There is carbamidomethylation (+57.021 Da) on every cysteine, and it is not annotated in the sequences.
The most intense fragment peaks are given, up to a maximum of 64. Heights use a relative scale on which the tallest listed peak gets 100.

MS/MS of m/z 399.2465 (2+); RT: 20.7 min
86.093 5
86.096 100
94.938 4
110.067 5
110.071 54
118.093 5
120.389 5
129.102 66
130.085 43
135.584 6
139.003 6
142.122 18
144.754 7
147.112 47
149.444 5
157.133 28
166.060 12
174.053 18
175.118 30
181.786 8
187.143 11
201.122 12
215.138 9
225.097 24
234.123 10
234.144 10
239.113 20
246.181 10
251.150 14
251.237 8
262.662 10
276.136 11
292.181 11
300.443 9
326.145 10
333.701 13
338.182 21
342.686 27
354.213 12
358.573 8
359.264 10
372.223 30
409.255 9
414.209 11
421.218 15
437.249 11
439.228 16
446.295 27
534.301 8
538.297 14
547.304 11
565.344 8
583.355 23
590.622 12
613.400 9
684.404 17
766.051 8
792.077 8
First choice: ITHSLVK
Match probability: 0.99
Runners-up: -
PTMs: none
Chemical formula: C36H64N10O10
Matched intensity: 60%
Bond coverage: 6 of 6
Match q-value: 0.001
Protein: Methionine synthase (Fjoh_1510, A5FJS4)
Organism: Flavobacterium johnsoniae
Observed mass: 796.478 Da
Assignments: 147.112 [y1], 246.181 [y2], 359.264 [y3], 446.295 [y4], 583.355 [y5], 292.181 [y5^2], 684.404 [y6], 215.138 [b2], 439.228 [b4], 129.102 [y1-18], 130.085 [y1-17], 565.344 [y5-18], 333.701 [y6-18^2], 421.218 [b4-18], 534.301 [b5-18], 187.143 [a2], 201.122 [internal SL], 225.097 [internal HS], 239.113 [internal TH], 326.145 [internal THS], 338.182 [internal HSL], 437.249 [internal HSLV], 86.096 [L/I immonium], 110.071 [H immonium]

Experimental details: Species sampled: Flavobacterium johnsoniae UW101. Experimental condition: strain: UW101; extract: SDS-PAGE gel bands, trypsin digest. Proteins were digested with trypsin. Spectra from Orbitrap Fusion Lumos.